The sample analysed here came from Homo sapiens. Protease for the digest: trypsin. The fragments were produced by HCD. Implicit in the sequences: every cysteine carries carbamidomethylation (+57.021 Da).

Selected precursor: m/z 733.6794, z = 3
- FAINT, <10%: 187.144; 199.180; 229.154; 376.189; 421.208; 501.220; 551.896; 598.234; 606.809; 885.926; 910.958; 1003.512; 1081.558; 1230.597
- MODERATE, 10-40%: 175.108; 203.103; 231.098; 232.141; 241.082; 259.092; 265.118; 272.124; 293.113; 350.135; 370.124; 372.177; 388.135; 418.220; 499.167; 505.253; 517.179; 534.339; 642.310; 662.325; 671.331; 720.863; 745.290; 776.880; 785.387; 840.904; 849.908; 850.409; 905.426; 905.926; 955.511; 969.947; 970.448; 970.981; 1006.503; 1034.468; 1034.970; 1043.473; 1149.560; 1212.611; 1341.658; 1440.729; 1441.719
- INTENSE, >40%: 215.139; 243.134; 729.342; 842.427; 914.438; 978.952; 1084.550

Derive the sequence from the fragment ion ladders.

A precursor at m/z 733.6794 with charge 3+ means a neutral mass of 2198.016 Da.

y series, C-terminal end first, starting from the mass of water plus a proton (19.018):
y2 232.141: +213.123 = a gap (could be G + R, or N + V, in either order)
y3 418.220: +186.079 = W
y4 505.253: +87.033 = S
y5 642.310: +137.057 = H
y6 729.342: +87.032 = S
y7 842.427: +113.085 = L/I
y8 955.511: +113.084 = L/I
y9 1084.550: +129.039 = E
y10 1212.611: +128.061 = Q
y11 1341.658: +129.047 = E
y12 1440.729: +99.071 = V
From the end of the y ladder to the whole peptide (MH+): 758.29 = a stretch that the mass alone does not identify

b series, N-terminal residue first, counted from a proton (1.007):
b2 243.134: +242.127 = a gap (could be E + L/I, or K + N, in either order)
b3 372.177: +129.043 = E
b4 501.220: +129.043 = E

Between the cleavages of b 501.220 and y 1440.729, by the precursor mass: 258.08 = a mass that would fit E + E

These singly charged ions give only part of the sequence: [gap 242.127]EE[gap 258.08]VEQELLSHSW[gap 213.123]. Read L as L or I.

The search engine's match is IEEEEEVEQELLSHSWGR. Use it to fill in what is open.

242.127: IE, 242.127 by calculation
258.08: EE, 258.085 by calculation
213.123: GR, 213.123 by calculation
Peptide mass: 2198.013 Da (calculated).

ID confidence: confident
Fragment matches: a2 215.139 | int EE-CO 231.098 | y2 232.141 | int EE-H2O 241.082 | b2 243.134 | int EE 259.092 | int EEE-H2O 370.124 | b3 372.177 | int EEE 388.135 | y3 418.220 | b4 501.220 | y4 505.253 | int EEEE 517.179 | y10²⁺ 606.809 | y5 642.310 | y11-H2O²⁺ 662.325 | y11²⁺ 671.331 | y12²⁺ 720.863 | y6 729.342 | y13-NH3²⁺ 776.880 | y13²⁺ 785.387 | y14-H2O²⁺ 840.904 | y7 842.427 | y14²⁺ 849.908 | y14²⁺ iso1 850.409 | y15-H2O²⁺ 905.426 | y15-H2O²⁺ iso1 905.926 | y8 955.511 | y16-H2O²⁺ 969.947 | y16-H2O²⁺ iso1 970.448 | y16²⁺ 978.952 | y17-H2O²⁺ 1034.468 | y17-H2O²⁺ iso1 1034.970 | y17²⁺ 1043.473 | y9 1084.550 | y10 1212.611 | y11 1341.658 | y12 1440.729